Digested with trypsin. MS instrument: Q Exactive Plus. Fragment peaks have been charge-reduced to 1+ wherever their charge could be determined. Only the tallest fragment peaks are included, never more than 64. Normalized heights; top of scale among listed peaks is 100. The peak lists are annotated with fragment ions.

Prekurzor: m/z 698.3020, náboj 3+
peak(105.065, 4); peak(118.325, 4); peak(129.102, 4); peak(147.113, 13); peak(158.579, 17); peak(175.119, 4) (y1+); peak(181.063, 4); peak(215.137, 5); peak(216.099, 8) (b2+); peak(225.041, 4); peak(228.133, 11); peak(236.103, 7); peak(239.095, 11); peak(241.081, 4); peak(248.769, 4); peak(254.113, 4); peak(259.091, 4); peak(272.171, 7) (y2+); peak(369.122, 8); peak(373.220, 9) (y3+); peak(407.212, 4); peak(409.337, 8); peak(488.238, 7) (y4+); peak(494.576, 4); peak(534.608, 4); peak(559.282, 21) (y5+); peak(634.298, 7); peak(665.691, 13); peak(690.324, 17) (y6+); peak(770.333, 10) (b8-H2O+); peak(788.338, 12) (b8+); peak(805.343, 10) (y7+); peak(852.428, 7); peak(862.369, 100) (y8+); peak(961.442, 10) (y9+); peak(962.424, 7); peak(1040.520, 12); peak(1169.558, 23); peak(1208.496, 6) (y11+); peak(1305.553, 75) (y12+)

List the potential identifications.
SQEATEAAPSC[Carbamidomethyl]VGDMADTPR
Reliability: firm